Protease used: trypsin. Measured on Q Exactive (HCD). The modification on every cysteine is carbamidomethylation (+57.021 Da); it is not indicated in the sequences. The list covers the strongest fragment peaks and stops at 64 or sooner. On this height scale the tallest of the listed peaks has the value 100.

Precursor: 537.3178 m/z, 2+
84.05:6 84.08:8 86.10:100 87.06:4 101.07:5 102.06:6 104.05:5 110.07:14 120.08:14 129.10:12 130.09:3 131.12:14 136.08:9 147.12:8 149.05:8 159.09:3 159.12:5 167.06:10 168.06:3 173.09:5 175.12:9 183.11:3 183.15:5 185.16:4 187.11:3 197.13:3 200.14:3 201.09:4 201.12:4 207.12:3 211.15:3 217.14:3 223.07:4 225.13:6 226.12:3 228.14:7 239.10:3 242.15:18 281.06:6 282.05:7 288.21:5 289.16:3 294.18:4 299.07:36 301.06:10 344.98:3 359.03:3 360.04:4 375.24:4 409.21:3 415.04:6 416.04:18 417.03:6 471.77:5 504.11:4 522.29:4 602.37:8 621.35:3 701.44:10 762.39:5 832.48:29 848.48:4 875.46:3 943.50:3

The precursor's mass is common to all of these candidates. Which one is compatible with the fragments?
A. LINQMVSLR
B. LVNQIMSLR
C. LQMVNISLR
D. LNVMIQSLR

C, that is, LQMVNISLR. Matching the b and y ions to the spectrum gives 3 for A, 3 for B, 7 for C and 4 for D.

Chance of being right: 99%
Matched peaks: 84.05 imm Q-NH3, 86.10 imm L/I, 87.06 imm N, 101.07 imm Q, 104.05 imm M, 175.12 y1, 225.13 b2-NH3, 242.15 b2, 288.21 y2, 375.24 y3, 471.77 y8-H2O++, 602.37 y5, 701.44 y6, 832.48 y7, 943.50 y8-NH3